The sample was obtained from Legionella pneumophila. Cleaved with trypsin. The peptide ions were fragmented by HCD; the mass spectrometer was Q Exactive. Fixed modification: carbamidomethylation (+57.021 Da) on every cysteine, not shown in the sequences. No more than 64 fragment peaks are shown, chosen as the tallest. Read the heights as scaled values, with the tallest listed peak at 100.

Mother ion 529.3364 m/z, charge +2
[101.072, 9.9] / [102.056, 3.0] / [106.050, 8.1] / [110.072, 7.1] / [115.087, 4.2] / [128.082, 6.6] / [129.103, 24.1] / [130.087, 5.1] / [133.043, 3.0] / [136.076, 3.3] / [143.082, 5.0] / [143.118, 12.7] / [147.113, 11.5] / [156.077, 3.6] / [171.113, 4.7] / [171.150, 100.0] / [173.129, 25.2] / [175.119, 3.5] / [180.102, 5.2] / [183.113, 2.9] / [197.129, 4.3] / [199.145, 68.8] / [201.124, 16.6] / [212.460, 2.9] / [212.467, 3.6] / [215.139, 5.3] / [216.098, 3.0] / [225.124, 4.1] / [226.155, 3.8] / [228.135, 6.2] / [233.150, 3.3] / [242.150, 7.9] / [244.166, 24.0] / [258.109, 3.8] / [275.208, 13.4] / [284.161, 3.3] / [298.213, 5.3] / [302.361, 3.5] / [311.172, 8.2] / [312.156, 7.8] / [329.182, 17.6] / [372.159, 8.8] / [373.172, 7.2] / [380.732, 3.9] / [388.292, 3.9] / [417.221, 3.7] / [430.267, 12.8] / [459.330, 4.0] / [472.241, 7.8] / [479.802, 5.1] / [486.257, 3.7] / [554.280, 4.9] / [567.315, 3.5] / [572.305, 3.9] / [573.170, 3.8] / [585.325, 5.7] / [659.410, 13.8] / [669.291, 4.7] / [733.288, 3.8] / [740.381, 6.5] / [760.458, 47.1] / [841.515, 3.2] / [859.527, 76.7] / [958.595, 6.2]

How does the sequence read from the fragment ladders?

The precursor ion at m/z 529.3364 carries charge 2+, so its neutral mass is 1056.658 Da.

From a start of water plus a proton (19.018), the y ions read from the C-terminal end:
y1 147.113: +128.095 = K
y2 275.208: +128.095 = K
y3 388.292: +113.084 = L/I
y4 459.330: +71.038 = A
y6 659.410: +200.080 = a gap consistent with A + E
y7 760.458: +101.048 = T
y8 859.527: +99.069 = V
y9 958.595: +99.068 = V
Interval from the last y ion to the full peptide (MH+): 99.07 = V

In the b series, reading runs from the N-terminus and begins at a proton (1.007):
b2 199.145: +198.138 = maybe V + V
b3 298.213: +99.068 = V

That gives VVVT<gap 200.080>ALKK; these steps do not settle the rest. Any L could be I.

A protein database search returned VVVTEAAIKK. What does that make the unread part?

200.080 = EA (calculated 200.080)
The peptide's calculated mass is 1056.654 Da.

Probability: 0.99
Fragment ions: {"102.056": "Imm-E", "115.087": "int(AA-CO)", "129.103": "y1-H2O", "130.087": "y1-NH3", "143.082": "int(AA)", "147.113": "y1", "171.150": "a2", "173.129": "int(VT-CO)", "183.113": "int(VT-H2O)", "199.145": "b2", "201.124": "int(VT)", "275.208": "y2", "298.213": "b3", "373.172": "int(TEAA)", "380.732": "y7^2", "388.292": "y3", "430.267": "y8^2", "459.330": "y4", "479.802": "y9^2", "659.410": "y6", "760.458": "y7", "841.515": "y8-H2O", "859.527": "y8", "958.595": "y9"}